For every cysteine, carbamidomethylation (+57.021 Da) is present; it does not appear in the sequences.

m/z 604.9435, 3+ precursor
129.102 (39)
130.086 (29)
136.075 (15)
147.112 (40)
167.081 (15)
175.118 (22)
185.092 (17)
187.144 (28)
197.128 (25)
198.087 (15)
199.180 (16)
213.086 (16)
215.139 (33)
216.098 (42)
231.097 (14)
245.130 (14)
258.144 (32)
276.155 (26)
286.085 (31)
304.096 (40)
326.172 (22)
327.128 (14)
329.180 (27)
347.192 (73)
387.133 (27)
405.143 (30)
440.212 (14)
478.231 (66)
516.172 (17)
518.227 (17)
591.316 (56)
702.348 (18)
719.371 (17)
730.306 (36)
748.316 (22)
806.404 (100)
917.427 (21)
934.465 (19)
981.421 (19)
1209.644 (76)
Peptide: not identified
Precursor neutral mass: 1811.809 Da

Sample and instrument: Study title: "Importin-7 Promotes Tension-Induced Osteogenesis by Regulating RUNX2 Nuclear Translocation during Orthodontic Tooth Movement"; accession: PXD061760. Organism of origin: Rattus norvegicus. The sample: material: bone marrow mesenchymal stem cells (lysate); pull-down: IgG control; extract: immunoprecipitate. Protease: trypsin. Instrument for these spectra: Q Exactive. Where isotope peaks gave a fragment's charge, it was converted to its singly charged m/z.